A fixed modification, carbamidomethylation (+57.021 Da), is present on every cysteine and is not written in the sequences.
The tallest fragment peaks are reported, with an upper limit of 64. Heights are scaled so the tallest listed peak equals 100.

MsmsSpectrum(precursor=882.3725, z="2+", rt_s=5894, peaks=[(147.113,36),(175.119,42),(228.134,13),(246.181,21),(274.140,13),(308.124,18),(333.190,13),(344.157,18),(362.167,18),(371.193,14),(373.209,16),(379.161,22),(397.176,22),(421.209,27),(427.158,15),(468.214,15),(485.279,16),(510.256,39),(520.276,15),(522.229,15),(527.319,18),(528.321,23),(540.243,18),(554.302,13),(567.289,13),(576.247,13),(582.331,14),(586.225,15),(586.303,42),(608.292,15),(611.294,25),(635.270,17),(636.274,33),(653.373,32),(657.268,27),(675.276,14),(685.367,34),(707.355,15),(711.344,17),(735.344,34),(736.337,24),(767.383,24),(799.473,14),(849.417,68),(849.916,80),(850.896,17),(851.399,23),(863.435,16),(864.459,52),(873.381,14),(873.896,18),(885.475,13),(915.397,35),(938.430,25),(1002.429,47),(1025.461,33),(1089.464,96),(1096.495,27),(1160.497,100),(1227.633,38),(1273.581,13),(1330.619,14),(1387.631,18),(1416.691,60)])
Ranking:
1. GDGM[+15.9949]GGLASSGGSM[+15.9949]FSSAR | secure
Modified residues: oxidation on M4 and oxidation on M14 | Chemical formula: C68H110N22O29S2 | Error: +3.1 ppm | Backbone bonds with an ion: 10 of 18 | Order not fixed by the main ion series: G1-M4, G11-M14, F15-S16, S17-A18
Peak identities: y1 at 175.119, internal GGL at 228.134, y3 at 333.190, b6-CH4SO at 427.158, b7-CH4SO at 540.243, y5 at 567.289, b7-H2O at 586.225, b8-H2O at 657.268, b8 at 675.276, y9-CH4SO at 851.399, y9 at 915.397, y10-CH4SO at 938.430, y10 at 1002.429, y11-CH4SO at 1025.461, y11 at 1089.464, y12-CH4SO at 1096.495, y12 at 1160.497, y13 at 1273.581, y14 at 1330.619, y15 at 1387.631

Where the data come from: Proteolytic enzyme: trypsin. The spectra come from Q Exactive, and fragmentation was by HCD.